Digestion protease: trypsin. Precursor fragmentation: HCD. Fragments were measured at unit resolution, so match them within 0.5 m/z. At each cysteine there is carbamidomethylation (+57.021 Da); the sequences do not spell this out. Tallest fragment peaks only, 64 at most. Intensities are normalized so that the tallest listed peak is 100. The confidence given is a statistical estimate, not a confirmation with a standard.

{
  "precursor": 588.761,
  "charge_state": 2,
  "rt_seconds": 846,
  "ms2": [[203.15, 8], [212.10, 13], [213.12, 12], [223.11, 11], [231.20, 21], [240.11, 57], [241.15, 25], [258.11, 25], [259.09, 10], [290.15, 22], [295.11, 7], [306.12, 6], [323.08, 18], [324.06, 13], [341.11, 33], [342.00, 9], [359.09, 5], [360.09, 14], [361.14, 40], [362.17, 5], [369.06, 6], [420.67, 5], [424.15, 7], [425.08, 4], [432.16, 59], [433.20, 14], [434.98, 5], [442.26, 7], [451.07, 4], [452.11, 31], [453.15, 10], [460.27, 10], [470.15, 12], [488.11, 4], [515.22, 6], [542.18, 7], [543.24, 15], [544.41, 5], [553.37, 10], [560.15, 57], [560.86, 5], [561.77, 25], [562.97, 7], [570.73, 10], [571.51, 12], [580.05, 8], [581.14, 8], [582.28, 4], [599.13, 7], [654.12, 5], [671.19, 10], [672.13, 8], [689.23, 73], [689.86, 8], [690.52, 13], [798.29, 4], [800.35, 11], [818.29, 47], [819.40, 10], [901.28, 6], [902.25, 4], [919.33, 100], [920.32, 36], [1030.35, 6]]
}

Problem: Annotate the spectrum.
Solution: y2 +DR at 290.15; y3 +A at 361.14; y4 +A at 432.16; y5 +Q at 560.15; y6 +E at 689.23; y7 +E at 818.29; y8 +T at 919.33; b2 +EQ at 258.11; b3 +T at 359.09; b4 +E at 488.11; y5-H2O at 542.18; y5-NH3 at 543.24; y6-H2O at 671.19; y7-H2O at 800.35; y8-H2O at 901.28; y9-NH3 at 1030.35; y9-H2O 2+ at 515.22; b2-H2O at 240.11; b3-H2O at 341.11; b4-H2O at 470.15; b5-H2O at 599.13; b7-H2O at 798.29; y8 2+ or a4 at 460.27; y3 iso1 at 362.17; y4 iso1 at 433.20; y5-NH3 iso1 at 544.41; y7 iso1 at 819.40; y8 iso1 at 920.32

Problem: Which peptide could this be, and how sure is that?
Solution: EQTEEQAADR
P(correct): 99%